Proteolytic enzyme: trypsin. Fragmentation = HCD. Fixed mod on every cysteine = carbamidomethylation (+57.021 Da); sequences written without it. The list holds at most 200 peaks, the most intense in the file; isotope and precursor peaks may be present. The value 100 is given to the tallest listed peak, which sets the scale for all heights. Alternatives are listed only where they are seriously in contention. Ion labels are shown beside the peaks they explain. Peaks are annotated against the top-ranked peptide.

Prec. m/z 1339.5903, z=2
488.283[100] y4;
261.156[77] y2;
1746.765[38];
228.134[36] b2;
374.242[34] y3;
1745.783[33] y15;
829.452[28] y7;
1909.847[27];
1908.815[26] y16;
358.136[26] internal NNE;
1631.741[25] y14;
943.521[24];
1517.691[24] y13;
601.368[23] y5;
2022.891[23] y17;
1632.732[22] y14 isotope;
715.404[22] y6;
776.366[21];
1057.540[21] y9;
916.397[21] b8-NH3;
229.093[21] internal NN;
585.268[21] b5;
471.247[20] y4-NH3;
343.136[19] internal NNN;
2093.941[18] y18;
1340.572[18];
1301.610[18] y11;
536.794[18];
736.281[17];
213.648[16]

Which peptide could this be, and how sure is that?
INNNEANYNNSEEDNNNNININK
Confidence: secure

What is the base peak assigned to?
What appears at m/z 488.283 is y4, namely the last 4 residues (NINK), charge 1+.